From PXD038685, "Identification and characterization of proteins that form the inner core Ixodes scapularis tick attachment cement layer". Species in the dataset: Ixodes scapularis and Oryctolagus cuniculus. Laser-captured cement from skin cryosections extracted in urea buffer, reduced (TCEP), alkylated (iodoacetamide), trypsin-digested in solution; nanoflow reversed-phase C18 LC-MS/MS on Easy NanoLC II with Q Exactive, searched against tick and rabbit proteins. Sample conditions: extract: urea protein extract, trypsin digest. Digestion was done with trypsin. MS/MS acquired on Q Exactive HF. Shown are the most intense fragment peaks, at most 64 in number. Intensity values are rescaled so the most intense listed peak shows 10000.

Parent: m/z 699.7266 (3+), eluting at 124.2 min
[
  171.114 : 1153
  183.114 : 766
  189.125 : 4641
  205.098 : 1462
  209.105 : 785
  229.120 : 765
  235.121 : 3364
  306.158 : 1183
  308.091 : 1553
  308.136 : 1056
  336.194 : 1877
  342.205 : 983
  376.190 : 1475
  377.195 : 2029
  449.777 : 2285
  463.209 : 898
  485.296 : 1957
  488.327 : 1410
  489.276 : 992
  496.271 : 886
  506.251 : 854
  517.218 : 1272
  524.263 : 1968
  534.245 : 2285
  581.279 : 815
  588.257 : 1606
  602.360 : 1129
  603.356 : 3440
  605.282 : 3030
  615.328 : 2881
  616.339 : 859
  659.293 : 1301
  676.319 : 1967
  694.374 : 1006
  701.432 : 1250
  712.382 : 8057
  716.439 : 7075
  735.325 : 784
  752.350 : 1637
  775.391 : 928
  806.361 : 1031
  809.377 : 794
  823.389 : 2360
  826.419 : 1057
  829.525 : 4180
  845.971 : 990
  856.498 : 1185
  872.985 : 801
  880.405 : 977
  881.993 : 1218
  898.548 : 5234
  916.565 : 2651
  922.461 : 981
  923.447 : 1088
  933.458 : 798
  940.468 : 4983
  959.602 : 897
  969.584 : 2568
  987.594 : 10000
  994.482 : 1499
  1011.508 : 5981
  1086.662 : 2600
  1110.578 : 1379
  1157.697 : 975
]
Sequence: KVFLDLLSAVANNPHAAFGL [confident, 99%]
Formula: C98H153N25O26; Monoisotopic mass: 2096.1419 Da; Explained intensity: 74%; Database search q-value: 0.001; Protein: Putative vitellogenin-2 (A0A4D5RGL4); Residues: 385-404; Observed mass: 2096.158 Da; Termini: one end was not made by the enzyme; Residues the ladder does not order: K1-L4, H15-A16, G19-L20
Marked peaks:
  987.594 b9
  712.382 y7
  716.439 b6
  1011.508 y10
  898.548 b8-H2O
  940.468 y9
  189.125 y2
  829.525 b7
  603.356 b5
  235.121 int. PH
  615.328 y6
  916.565 b8
  1086.662 b10
  969.584 b9-H2O
  449.777 b8-H2O^2
  377.195 int. PHAA
  524.263 int. PHAAF
  485.296 b9-H2O^2
  336.194 y3
  994.482 y10-NH3
  376.190 int. FLD
  205.098 int. FG
  488.327 b4
  1110.578 y11
  306.158 int. PHA
  171.114 y2-H2O
  923.447 y9-NH3
  826.419 y8
  489.276 int. FLDL
  845.971 b16^2
  342.205 int. LDL
  1157.697 b11
  463.209 int. NNPH
  959.602 a9
  872.985 b17-NH3^2
  209.105 int. HA
  229.120 int. LD